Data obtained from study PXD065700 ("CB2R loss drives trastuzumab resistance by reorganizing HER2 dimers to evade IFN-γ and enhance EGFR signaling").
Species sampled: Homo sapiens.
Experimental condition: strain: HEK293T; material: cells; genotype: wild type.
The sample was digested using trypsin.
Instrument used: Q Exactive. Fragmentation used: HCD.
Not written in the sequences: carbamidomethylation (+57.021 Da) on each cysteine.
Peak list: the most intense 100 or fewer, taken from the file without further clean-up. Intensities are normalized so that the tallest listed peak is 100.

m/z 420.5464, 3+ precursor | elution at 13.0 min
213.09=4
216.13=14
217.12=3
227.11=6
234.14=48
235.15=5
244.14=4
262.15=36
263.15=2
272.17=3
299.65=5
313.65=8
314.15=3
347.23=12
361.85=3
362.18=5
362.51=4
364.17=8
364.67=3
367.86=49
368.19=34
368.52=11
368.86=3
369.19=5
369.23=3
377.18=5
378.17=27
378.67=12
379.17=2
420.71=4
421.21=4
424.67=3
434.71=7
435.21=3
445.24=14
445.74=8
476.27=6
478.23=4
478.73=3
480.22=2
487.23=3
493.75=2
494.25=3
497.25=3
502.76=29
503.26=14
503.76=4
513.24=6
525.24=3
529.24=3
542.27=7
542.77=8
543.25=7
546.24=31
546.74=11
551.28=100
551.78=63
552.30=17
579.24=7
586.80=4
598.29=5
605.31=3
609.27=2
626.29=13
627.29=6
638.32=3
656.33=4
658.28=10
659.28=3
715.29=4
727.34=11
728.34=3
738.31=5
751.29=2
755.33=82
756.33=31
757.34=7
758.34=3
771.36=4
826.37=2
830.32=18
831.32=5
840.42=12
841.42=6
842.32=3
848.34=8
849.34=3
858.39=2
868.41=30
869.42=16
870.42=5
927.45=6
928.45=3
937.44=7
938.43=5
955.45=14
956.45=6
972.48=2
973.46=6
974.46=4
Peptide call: SAPDRQEEISK
How sure: firm, 99%
Formula: C51H86N16O21 | Backbone bonds with an ion: 8 of 10 | Protein: Protein argonaute-2 (AGO2, Q9UKV8) | Position in protein: 371-381 | Organism: Homo sapiens | Neutral mass: 1258.617 Da
Peak labels: 216.13 y(2)-H2O, 217.12 y(2)-NH3, 234.14 y(2), 235.15 y(2) M+1, 347.23 y(3), 367.86 y(9) 3+, 368.19 y(9) 3+ M+1, 368.52 y(9) 3+ M+2, 368.86 y(9) 3+ M+3, 369.19 internal PDR, 445.24 y(7) 2+, 445.74 y(7) 2+ M+1, 476.27 y(4), 493.75 y(8)-H2O 2+, 494.25 y(8)-NH3 2+, 502.76 y(8) 2+, 503.26 y(8) 2+ M+1, 503.76 y(8) 2+ M+2, 529.24 internal DRQE, 542.27 y(9)-H2O 2+, 542.77 y(9)-NH3 2+, 543.25 internal RQEE, 551.28 y(9) 2+, 551.78 y(9) 2+ M+1, 586.80 y(10) 2+, 605.31 y(5), 626.29 internal PDRQE, 627.29 internal PDRQE M+1, 755.33 internal PDRQEE, 756.33 internal PDRQEE M+1, 757.34 internal PDRQEE M+2, 758.34 internal PDRQEE M+3